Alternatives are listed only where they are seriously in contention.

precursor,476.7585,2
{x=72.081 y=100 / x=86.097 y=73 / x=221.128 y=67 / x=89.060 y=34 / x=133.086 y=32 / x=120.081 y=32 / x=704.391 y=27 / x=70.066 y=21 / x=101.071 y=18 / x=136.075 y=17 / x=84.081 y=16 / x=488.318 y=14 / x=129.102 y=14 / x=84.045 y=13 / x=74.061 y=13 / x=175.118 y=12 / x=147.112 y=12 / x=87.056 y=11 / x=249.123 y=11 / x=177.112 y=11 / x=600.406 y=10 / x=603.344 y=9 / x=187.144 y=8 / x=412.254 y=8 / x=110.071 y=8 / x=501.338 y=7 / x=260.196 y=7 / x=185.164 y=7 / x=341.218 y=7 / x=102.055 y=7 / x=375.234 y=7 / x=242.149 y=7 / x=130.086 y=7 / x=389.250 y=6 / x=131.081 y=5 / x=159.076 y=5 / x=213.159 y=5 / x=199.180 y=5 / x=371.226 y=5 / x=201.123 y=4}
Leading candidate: TFTDILSR
Probability correct: 0.98
Lower-ranked matches: none found
Modified residues: none
Elemental formula: C42H69N11O14
Theoretical neutral mass: 951.5025 Da
Error: -0.1 ppm
Ion assignments:
y1: 175.118
y3: 375.234
y4: 488.318
y5: 603.344
y6: 704.391
b2: 249.123
a1: 74.061
a2: 221.128
imm. L/I: 86.097
imm. F: 120.081

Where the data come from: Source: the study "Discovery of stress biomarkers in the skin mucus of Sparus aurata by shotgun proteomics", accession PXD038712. Source species: Sparus aurata. Sample details: material: skin mucus; treatment: repeated net-handling. The protease used was trypsin. The peptides were measured on Q Exactive.